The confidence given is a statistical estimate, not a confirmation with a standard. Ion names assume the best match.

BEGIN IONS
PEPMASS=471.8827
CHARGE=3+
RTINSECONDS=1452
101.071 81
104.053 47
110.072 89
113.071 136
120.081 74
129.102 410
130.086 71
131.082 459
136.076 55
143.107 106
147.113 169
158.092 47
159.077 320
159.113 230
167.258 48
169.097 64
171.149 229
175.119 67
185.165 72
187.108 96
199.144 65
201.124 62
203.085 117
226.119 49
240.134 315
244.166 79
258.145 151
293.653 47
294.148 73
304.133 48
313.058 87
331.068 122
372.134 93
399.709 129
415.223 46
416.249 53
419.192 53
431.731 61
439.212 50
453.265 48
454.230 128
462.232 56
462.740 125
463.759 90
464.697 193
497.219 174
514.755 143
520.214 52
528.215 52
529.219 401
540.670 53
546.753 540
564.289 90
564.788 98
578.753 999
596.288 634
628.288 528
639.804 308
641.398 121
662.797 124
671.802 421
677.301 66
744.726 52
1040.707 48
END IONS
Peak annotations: 104.05 [immonium M]; 129.10 [y1-H2O]; 130.09 [y1-NH3]; 131.08 [a2]; 147.11 [y1]; 159.08 [b2]; 159.11 [internal-SV-CO]; 169.10 [internal-SV-H2O]; 171.15 [internal-VV-CO]; 187.11 [internal-SV]; 199.14 [internal-VV]; 240.13 [b3-H2O]; 258.15 [b3]; 294.15 [y2]; 419.19 [y10+++]; 464.70 [y7++]; 497.22 [y8-CH4SO++]; 520.21 [y8-H2O++]; 528.22 [y4]; 529.22 [y8++]; 546.75 [y9-CH4SO++]; 578.75 [y9++]; 596.29 [y10-CH4SO++]; 628.29 [y10++]; 639.80 [y11-CH4SO++]; 662.80 [y11-H2O++]; 671.80 [y11++]
Putative peptide: ASVVEERDSM(ox)M(ox)K
Posterior probability: 0.99
Precursor mass error: -0.9 ppm | Share of listed intensity explained: 71% | Cleavages seen: 8 of 11 | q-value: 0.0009 | Stretches of unproven order: E6-D8, S9-M10

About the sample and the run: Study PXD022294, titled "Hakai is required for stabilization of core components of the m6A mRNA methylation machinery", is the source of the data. Sampled organism(s): Drosophila melanogaster. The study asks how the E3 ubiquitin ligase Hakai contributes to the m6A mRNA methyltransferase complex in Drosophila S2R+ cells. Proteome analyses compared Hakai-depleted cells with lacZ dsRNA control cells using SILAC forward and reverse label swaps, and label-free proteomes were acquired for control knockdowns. Recorded for this sample: strain: S2R+; material: cells; genotype: control knockdown (lacZ dsRNA). The proteins were cleaved with trypsin. Instrument: Q Exactive Plus, HCD.